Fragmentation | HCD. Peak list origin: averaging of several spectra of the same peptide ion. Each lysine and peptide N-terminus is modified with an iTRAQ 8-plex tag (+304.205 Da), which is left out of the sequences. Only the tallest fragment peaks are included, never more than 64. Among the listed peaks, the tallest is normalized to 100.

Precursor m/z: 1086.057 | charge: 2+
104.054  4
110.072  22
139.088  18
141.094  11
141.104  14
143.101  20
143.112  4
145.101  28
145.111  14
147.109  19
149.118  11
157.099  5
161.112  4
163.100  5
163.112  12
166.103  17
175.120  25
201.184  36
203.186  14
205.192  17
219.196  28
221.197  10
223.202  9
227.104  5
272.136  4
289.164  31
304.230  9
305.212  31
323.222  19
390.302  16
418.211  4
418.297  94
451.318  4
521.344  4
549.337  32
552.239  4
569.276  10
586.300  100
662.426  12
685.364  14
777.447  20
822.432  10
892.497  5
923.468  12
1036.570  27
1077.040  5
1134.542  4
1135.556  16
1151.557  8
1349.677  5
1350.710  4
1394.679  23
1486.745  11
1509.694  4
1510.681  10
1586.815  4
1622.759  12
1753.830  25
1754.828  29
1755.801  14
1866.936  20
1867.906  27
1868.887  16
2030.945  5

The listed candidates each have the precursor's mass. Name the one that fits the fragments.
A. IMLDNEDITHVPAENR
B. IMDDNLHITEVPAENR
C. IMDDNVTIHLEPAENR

Choose A, IMLDNEDITHVPAENR. Matches (b and y ions) = 20 for A, 10 for B and 8 for C.

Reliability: very high
Ions assigned:
- 104.05: imm(M)
- 110.07: imm(H)
- 175.12: y1
- 272.14: y2-NH3
- 289.16: y2
- 305.21: whole tag
- 390.30: a1
- 418.21: y3
- 418.30: b1
- 521.34: a2
- 549.34: b2
- 569.28: y5-NH3
- 586.30: y5
- 662.43: b3
- 685.36: y6
- 777.45: b4
- 822.43: y7
- 923.47: y8
- 1036.57: y9
- 1077.04: prec-H2O++
- 1134.54: y10-NH3
- 1135.56: b7
- 1151.56: y10
- 1349.68: b9
- 1394.68: y12
- 1486.75: b10
- 1509.69: y13
- 1622.76: y14
- 1753.83: y15
- 1754.83: y15 isotope